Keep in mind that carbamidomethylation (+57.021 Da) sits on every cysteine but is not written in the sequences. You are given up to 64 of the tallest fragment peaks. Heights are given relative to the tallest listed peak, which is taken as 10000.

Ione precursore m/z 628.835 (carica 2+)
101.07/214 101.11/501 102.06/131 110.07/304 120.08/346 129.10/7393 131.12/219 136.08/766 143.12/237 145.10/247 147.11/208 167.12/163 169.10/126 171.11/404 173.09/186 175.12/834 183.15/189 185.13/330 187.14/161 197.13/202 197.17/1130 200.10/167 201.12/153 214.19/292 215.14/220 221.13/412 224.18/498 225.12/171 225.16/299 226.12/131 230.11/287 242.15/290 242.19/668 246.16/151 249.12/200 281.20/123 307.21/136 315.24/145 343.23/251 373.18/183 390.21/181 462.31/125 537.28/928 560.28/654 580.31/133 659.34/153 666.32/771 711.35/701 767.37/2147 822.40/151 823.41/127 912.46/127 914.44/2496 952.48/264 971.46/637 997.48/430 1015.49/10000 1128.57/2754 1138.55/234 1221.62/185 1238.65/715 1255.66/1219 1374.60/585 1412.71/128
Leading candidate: KITFTEFNTR (prob. 0.99)
Modified residues: none | Elemental formula: C57H89N15O17 | Calculated mass: 1255.6561 Da | Matched intensity: 56% | Cleavages seen: 8 of 9 | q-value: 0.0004 | Protein match: P25-alpha (Tb04.2H8.1370, D6XFL0) | Taxon: Trypanosoma brucei | Measured neutral mass: 1255.655 Da | Residues whose order the peaks leave open: N8-T9
Ions assigned: {"a(1)+": 101.11, "Imm-E": 102.06, "Imm-F": 120.08, "y(1)+": 175.12, "internal IT-CO": 187.14, "internal IT-H2O": 197.13, "a(2)+": 214.19, "internal IT": 215.14, "internal TF-CO": 221.13, "b(2)-H2O+": 224.18, "b(2)-NH3+": 225.16, "b(2)+": 242.19, "internal TF": 249.12, "a(3)+": 315.24, "b(3)+": 343.23, "y(3)-NH3+": 373.18, "y(3)+": 390.21, "y(4)+": 537.28, "y(5)+": 666.32, "y(6)+": 767.37, "y(7)+": 914.44, "y(8)-H2O+": 997.48, "y(8)+": 1015.49, "y(9)+": 1128.57}

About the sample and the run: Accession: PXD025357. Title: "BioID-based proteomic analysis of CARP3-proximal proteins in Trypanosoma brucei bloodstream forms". The sample was sourced from Trypanosoma brucei. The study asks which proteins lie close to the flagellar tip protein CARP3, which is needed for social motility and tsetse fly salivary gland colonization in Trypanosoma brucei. Sample details: material: cells; time: bloodstream form. Proteolysis was carried out with trypsin. Which instrument? Q Exactive. Peaks come from MaxQuant's processed lists, in which most multiply charged fragments are given as 1+.